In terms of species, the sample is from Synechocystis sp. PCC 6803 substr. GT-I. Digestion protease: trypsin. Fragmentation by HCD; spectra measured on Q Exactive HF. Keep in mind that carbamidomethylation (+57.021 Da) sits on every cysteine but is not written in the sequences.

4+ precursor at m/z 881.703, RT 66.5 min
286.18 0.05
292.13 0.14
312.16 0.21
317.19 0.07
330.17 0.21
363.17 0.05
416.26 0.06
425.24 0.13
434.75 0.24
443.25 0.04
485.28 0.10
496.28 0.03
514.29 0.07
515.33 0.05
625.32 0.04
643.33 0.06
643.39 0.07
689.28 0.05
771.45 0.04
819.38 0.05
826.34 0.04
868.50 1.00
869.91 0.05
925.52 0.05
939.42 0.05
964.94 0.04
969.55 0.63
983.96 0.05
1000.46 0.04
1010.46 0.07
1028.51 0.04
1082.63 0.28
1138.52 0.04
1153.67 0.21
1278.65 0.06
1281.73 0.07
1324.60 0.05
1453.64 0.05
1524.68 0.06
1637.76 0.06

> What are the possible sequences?
DLTLAEWQALHPAFEEDIYQAITPQQVVAAR [99%]

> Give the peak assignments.
286.18 is TLA internal; 292.13 is YQ internal; 312.16 is b3-H2O; 317.19 is y3; 330.17 is b3; 363.17 is YQA internal; 416.26 is y4; 425.24 is b4-H2O; 434.75 is y8^2; 443.25 is b4; 485.28 is y9^2; 496.28 is b5-H2O; 514.29 is b5; 515.33 is y5; 625.32 is b6-H2O; 643.33 is b6; 643.39 is y6; 689.28 is PAFEED internal; 771.45 is y7; 868.50 is y8; 969.55 is y9; 983.96 is b17^2; 1028.51 is b9; 1082.63 is y10; 1153.67 is y11; 1278.65 is b11; 1281.73 is y12

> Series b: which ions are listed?
b3, b4, b5, b6, b9, b11 and b17.